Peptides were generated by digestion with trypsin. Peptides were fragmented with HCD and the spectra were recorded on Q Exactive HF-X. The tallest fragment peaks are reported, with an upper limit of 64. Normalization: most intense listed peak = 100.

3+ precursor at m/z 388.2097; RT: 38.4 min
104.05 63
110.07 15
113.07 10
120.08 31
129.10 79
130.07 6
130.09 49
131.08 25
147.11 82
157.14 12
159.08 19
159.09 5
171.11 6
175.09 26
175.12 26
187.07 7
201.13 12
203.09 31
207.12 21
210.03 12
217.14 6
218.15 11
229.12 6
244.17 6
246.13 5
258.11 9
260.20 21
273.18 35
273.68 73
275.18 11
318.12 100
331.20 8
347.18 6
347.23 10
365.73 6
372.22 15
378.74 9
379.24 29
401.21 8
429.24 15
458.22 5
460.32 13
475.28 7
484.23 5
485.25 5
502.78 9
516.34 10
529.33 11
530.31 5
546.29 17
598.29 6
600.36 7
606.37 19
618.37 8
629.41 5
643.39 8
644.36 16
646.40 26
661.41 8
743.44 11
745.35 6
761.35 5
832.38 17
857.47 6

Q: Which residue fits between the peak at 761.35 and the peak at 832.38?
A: Spacing 71.03 -> alanine (A), residue mass 71.04.

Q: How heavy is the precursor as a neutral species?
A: 1161.607 Da, i.e. (m/z − 1.00728) × 3.

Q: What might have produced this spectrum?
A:
1. ASFNHGFAAIK: near certain

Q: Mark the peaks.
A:
y1: 147.11
y1-H2O: 129.10
y1-NH3: 130.09
immonium F: 120.08
a2: 131.08
y2: 260.20
y6: 606.37
b2: 159.08
b8: 832.38
y10++: 546.29
immonium H: 110.07
y7++: 372.22
y8++: 429.24
y5++: 275.18
y7: 743.44
y9++: 502.78
int(GFAA): 347.18
y8: 857.47
b7: 761.35

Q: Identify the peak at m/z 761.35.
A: The identity of the m/z 761.35 peak is b7: the first 7 residues (ASFNHGF), charge 1+.

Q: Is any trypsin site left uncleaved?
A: No missed sites.

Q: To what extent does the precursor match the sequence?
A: By calculation the m/z is 388.2050, which means an error of +12.2 ppm.